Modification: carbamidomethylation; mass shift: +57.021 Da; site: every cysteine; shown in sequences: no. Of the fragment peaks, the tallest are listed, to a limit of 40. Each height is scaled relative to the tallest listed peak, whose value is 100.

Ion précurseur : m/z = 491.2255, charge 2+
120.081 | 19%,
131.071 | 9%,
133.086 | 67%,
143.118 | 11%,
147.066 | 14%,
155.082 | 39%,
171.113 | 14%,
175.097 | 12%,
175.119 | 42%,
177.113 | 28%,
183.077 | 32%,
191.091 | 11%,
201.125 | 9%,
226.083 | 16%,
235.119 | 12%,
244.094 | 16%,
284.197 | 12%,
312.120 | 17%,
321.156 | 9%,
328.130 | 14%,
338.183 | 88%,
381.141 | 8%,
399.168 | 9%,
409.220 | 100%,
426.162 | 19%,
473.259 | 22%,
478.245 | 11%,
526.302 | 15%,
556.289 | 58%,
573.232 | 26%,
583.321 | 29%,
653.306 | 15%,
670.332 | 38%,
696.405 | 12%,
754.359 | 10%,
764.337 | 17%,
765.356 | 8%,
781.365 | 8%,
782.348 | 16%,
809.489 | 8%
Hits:
#1 (-17.03)-QAENFAYR (99%)
Mods: cyclisation to pyroglutamate on the N-terminus | Chemical formula: C44H60N12O14 | Theoretical neutral mass: 980.4352 Da | Precursor error: +1.3 ppm | Intensity explained: 61% | Precursor neutral mass: 980.436 Da | Stretches of unproven order: Q1-A2
Marked peaks:
120.081 | 19% [imm F],
131.071 | 9% [?],
133.086 | 67% [?],
143.118 | 11% [?],
147.066 | 14% [?],
155.082 | 39% [a2],
171.113 | 14% [?],
175.097 | 12% [?],
175.119 | 42% [y1],
177.113 | 28% [?],
183.077 | 32% [b2],
191.091 | 11% [?],
201.125 | 9% [?],
226.083 | 16% [int(EN-H2O)],
235.119 | 12% [?],
244.094 | 16% [int(EN)],
284.197 | 12% [?],
312.120 | 17% [b3],
321.156 | 9% [y2-NH3],
328.130 | 14% [?],
338.183 | 88% [y2],
381.141 | 8% [?],
399.168 | 9% [?],
409.220 | 100% [y3],
426.162 | 19% [b4],
473.259 | 22% [?],
478.245 | 11% [?],
526.302 | 15% [?],
556.289 | 58% [y4],
573.232 | 26% [b5],
583.321 | 29% [?],
653.306 | 15% [y5-NH3],
670.332 | 38% [y5],
696.405 | 12% [?],
754.359 | 10% [?],
764.337 | 17% [?],
765.356 | 8% [?],
781.365 | 8% [y6-H2O],
782.348 | 16% [y6-NH3],
809.489 | 8% [?]

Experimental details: The sample was prepared from Homo sapiens. Protease used: trypsin. The method of fragmentation was HCD.